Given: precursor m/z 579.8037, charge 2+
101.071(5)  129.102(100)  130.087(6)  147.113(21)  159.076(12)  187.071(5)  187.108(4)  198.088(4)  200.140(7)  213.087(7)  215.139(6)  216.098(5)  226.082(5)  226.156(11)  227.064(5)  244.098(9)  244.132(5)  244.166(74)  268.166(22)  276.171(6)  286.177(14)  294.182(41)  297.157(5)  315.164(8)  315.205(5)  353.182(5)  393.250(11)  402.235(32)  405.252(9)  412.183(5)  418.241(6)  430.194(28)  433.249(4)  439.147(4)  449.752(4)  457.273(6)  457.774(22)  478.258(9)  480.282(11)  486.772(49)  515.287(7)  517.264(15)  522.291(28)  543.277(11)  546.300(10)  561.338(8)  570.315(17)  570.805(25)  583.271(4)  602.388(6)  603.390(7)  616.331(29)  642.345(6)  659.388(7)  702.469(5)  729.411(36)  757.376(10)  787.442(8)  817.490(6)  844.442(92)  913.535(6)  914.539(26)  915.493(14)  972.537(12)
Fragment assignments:
y(1)-H2O	129.102
y(8)	844.442
y(2)	244.166
y(9) 2+	486.772
y(7)	729.411
y(4)	402.235
y(6)	616.331
y(10) 2+	522.291
b(4)	430.194
prec-H2O 2+	570.805
y(1)	147.113
y(5)	517.264
a(2)	159.076
y(9)	972.537
b(5)	543.277
y(2)-H2O	226.156
b(7)	757.376
y(9)-NH3 2+	478.258
b(3)	315.164
internal AK	200.140
a(5)	515.287
b(6)	642.345
y(1)-NH3	130.087
b(4)-H2O	412.183
b(2)	187.071
internal KD	244.132
y(3)	315.205
b(3)-H2O	297.157
Proposed peptides:
#1 DAKDIVDSAPK - 0.99
Modifications: none
Intensity explained: 66%
Bond coverage: 10 of 10
Taxon: Cellulophaga lytica
Order not fixed by the main ion series: none

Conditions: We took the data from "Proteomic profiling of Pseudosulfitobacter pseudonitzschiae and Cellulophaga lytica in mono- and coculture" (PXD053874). Species listed for the study: Cellulophaga lytica and Pseudosulfitobacter pseudonitzschiae. Recorded for this sample: material: cells from agar colonies; medium: RMAR agar (1.2% agar). Digest: trypsin. MS instrument: Orbitrap Exploris 480 | fragmentation: HCD.